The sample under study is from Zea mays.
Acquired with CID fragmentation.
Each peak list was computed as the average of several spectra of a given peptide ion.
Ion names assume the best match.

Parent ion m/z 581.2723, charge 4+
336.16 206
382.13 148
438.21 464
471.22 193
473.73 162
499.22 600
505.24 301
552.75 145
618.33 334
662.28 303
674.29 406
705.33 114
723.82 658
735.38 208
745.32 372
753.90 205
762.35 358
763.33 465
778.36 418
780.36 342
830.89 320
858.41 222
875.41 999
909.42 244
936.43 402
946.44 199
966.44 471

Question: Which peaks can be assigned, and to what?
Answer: y6+ at 705.33 | y7+ at 762.35 | y8+ at 909.42 | y9+ at 966.44 | y12++ at 674.29 | y13++ at 723.82 | y14++ at 780.36 | y15++ at 830.89 | b3+ at 336.16 | b4+ at 499.22 | b5+ at 662.28 | b6+ at 763.33 | b6-H2O+ at 745.32 | b7-H2O+ at 858.41 | a4+ at 471.22 | internal DEH at 382.13

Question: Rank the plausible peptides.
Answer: PTHYYTLVDEHGFGSDDLQK, confident, 99%

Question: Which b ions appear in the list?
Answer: b3, b4, b5 and b6.